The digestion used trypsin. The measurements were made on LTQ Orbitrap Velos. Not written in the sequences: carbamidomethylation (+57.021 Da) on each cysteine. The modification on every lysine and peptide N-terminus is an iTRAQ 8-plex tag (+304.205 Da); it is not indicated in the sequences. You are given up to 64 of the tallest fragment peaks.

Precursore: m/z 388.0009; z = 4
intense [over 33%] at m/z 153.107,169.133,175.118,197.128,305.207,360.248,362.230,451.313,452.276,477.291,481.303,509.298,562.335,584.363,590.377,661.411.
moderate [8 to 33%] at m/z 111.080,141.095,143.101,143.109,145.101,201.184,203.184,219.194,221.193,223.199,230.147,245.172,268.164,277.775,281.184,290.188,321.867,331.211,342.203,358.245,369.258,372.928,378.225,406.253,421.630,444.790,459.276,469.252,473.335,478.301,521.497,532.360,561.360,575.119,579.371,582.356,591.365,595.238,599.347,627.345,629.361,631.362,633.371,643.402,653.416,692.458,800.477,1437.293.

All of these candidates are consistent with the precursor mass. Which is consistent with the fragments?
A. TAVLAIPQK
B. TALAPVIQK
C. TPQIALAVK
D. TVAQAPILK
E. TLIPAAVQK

TALAPVIQK, listed as B. Matching the b and y ions to the spectrum gives 5 for A, 9 for B, 3 for C, 2 for D and 4 for E.

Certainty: confident
Assignments: 268.164 internal APV, 290.188 y2++, 305.207 intact tag, 406.253 b1, 444.790 y5++, 451.313 y1, 459.276 b2-H2O, 477.291 b2, 561.360 y2-H2O, 579.371 y2, 590.377 b3, 643.402 b4-H2O, 661.411 b4, 692.458 y3